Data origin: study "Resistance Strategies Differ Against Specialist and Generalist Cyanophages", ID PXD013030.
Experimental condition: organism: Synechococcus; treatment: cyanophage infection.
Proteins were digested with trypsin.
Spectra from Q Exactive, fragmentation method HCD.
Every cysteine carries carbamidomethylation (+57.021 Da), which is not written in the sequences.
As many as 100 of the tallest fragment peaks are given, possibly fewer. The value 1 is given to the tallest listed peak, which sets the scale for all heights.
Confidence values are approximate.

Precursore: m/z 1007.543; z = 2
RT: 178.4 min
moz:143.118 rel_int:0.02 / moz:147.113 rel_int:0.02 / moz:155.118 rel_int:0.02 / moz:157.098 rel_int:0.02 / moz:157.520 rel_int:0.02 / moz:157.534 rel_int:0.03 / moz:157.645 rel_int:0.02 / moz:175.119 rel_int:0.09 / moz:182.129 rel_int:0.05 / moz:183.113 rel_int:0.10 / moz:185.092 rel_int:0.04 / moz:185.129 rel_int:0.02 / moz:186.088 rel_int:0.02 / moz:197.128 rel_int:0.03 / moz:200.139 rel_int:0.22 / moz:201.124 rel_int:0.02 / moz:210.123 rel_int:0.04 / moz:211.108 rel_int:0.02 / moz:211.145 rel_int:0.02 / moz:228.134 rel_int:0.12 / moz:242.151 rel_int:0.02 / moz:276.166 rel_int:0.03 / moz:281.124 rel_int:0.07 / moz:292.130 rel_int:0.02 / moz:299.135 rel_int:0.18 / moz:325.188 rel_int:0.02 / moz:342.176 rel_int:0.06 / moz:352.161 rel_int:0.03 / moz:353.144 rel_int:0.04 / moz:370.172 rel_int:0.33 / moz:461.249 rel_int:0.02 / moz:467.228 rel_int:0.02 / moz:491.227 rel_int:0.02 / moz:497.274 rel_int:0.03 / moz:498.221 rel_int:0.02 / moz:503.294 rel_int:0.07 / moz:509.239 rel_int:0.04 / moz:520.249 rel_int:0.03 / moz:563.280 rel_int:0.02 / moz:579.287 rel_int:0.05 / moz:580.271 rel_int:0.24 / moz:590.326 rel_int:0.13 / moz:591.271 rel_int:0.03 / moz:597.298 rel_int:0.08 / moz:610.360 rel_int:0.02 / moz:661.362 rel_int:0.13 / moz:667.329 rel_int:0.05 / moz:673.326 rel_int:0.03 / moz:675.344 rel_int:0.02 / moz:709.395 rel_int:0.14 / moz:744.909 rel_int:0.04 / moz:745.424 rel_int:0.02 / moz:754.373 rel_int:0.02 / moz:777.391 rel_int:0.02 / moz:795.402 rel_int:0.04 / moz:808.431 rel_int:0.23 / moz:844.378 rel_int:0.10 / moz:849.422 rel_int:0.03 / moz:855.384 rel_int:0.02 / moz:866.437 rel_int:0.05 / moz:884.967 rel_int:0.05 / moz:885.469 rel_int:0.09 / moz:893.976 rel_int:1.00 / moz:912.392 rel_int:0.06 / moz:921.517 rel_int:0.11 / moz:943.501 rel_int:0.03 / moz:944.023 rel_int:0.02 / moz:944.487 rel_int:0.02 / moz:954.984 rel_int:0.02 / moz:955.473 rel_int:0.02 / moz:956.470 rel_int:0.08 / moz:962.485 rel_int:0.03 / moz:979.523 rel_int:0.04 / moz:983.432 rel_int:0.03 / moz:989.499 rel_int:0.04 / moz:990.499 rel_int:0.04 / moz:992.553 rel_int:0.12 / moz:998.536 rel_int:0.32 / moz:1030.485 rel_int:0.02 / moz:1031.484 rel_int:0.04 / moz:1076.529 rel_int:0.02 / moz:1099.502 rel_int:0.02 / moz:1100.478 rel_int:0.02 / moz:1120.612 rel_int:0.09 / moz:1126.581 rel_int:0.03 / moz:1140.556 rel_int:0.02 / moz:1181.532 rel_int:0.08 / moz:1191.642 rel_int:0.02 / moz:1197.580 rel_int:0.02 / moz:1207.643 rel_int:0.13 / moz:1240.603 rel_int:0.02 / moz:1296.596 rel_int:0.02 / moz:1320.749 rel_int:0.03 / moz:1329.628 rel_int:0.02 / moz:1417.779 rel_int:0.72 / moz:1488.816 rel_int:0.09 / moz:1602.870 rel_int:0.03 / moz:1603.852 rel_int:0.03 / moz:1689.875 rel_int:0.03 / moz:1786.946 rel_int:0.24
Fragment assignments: 157.098 is internal PS-CO, 175.119 is y1, 183.113 is internal LS-H2O, 185.092 is internal PS, 185.129 is internal AI, 186.088 is internal NA, 197.128 is internal VP, 200.139 is a2, 201.124 is internal LS, 210.123 is b2-H2O, 211.108 is b2-NH3, 211.145 is internal PL, 228.134 is b2, 276.166 is y2, 281.124 is internal PSN-H2O, 299.135 is internal PSN, 325.188 is b3, 370.172 is internal PSNA, 467.228 is internal PSNAP, 497.274 is internal PLSQA, 503.294 is y5, 509.239 is b5-NH3, 579.287 is b6-H2O, 580.271 is b6-NH3, 590.326 is y6, 597.298 is b6, 610.360 is internal PLSQAI, 661.362 is y7, 709.395 is y14 2+, 744.909 is y15 2+, 808.431 is y8, 884.967 is y18-H2O 2+, 885.469 is y18-NH3 2+, 893.976 is y18 2+, 921.517 is y9, 943.501 is y19 2+, 992.553 is y10, 998.536 is precursor-H2O 2+, 1076.529 is b11-NH3, 1120.612 is y11, 1207.643 is y12, 1417.779 is y14, 1488.816 is y15, 1602.870 is y16, 1786.946 is y18
Peptide: QVPSNAPLSQAIFASGGITR
Assignment confidence: very strong
Theoretical neutral mass: 2013.0643 Da
Bond coverage: 16 of 19
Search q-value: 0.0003
Observed mass: 2013.071 Da
Residues whose order the peaks leave open: P7-L8, G16-I18